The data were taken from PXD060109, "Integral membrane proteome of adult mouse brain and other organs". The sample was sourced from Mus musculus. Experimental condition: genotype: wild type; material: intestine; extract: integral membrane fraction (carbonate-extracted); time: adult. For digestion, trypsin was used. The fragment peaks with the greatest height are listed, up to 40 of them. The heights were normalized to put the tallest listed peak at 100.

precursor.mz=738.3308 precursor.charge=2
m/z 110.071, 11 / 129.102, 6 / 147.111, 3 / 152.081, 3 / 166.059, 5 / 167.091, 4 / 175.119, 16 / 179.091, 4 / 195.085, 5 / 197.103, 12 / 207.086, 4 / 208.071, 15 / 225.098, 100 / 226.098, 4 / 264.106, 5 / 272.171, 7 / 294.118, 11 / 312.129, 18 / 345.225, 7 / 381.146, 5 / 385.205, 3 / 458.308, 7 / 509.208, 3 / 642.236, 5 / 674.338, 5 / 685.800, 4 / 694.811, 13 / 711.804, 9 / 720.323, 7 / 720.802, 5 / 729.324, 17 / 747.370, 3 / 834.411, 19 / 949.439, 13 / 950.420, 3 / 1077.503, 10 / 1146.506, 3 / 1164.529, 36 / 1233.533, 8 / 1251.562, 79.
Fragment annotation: 110.071 immonium H, 175.119 y1, 197.103 a2, 207.086 b2-H2O, 225.098 b2, 294.118 b3-H2O, 312.129 b3, 345.225 y3, 458.308 y4, 509.208 b5-H2O, 694.811 y12^2, 729.324 precursor-H2O^2, 834.411 y7, 949.439 y8, 1077.503 y9, 1164.529 y10, 1251.562 y11
Proposed peptide: SHSSQDSC[Carbamidomethyl]ELGIR
Confidence: 99%
Other candidates: none in contention
Modified residues: carbamidomethylation on C8
Matched intensity: 76%
From protein: ATP-binding cassette sub-family G member 8 (Abcg8, Q9DBM0)
Location: 78-90
Taxon: Mus musculus
Residues whose order the peaks leave open: S7-E9, G11-I12